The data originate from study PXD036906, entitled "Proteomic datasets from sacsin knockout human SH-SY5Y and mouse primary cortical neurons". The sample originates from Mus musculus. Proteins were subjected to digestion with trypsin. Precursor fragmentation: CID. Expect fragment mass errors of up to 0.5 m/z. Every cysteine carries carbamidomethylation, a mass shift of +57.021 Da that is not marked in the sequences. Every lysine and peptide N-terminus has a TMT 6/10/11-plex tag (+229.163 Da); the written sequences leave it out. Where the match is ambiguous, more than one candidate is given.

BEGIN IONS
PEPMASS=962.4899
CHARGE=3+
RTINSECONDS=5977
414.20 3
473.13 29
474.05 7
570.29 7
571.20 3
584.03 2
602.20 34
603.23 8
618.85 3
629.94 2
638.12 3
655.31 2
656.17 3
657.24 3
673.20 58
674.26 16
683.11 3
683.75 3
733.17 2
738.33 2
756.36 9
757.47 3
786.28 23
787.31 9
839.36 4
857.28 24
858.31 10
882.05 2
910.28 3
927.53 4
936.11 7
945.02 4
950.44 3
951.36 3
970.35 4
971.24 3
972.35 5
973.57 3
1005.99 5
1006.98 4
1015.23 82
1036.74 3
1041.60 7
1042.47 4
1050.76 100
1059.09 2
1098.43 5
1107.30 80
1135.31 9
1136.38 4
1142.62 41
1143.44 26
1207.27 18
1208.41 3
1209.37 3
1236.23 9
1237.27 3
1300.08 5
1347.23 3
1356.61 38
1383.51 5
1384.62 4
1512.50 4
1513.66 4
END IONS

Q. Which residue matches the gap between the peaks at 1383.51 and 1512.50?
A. Observed difference: 128.99. Matching residue: glutamate (E). Residue mass: 129.04.

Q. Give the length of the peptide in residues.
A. Residues: 24.

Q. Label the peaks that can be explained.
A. 473.13 y4+, 602.20 y5+ +E, 673.20 y6+ +A, 786.28 y7+ +L, 857.28 y8+ +A, 970.35 y9+ +L, 1098.43 y10+ +Q, 1236.23 y22++, 414.20 b2+ +AL, 570.29 b4+ +GV, 756.36 b6+ +SV, 972.35 b8+ +TD, 1135.31 b9+ +Y, 1383.51 b11+ +TF, 1512.50 b12+ +E, 1050.76 b17++, 1107.30 b18++ +L, 1142.62 b19++ +A, 1207.27 b20++ +E, 1356.61 b23++ +GQL, 656.17 y6-NH3+, 738.33 b6-H2O+, 1015.23 y17++ or b16++, 474.05 y4+ M+1, 571.20 b4+ M+1, 603.23 y5+ M+1, 674.26 y6+ M+1, 757.47 b6+ M+1, 787.31 y7+ M+1, 858.31 y8+ M+1, 1136.38 b9+ M+1, 1384.62 b11+ M+1

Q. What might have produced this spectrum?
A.
  ALGVSVTDYTFEDCQLALAEGQLR: firm

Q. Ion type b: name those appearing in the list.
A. b2, b4, b6, b8, b9, b11, b12, b17, b18, b19, b20 and b23.

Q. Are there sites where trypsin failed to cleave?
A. There are none.

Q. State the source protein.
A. Lysophosphatidylcholine acyltransferase 1 (Lpcat1, Q3TFD2), residues 301 to 324.